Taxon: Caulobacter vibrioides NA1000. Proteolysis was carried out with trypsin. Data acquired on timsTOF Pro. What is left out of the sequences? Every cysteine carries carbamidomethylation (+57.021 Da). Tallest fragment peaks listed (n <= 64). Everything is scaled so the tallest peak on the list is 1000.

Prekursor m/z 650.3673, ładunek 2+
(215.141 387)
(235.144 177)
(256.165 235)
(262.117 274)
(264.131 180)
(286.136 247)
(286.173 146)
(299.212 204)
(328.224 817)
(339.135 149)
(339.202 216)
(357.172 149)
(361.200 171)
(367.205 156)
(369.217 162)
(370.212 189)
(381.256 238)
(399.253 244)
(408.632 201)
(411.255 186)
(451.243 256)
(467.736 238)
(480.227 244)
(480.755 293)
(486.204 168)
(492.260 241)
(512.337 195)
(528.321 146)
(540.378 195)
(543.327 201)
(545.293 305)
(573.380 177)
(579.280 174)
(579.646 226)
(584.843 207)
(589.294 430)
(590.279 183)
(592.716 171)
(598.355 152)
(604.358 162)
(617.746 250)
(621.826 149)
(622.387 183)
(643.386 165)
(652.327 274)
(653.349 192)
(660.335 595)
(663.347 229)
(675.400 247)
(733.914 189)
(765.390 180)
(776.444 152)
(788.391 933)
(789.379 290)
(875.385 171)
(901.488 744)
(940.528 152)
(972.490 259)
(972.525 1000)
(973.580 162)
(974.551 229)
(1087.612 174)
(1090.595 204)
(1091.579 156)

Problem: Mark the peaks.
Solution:
mz,ion
589.29,y5
660.34,y6 +A
788.39,y7 +Q
901.49,y8 +L
451.24,y8^2
972.53,y9 +A
215.14,b2 +TL
328.22,b3 +L
399.25,b4 +A
512.34,b5 +L
381.26,b4-H2O
622.39,b6-H2O

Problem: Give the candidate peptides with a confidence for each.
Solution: TLLALQAEIDGR 0.99

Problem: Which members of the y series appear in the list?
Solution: y5, y6, y7, y8 and y9.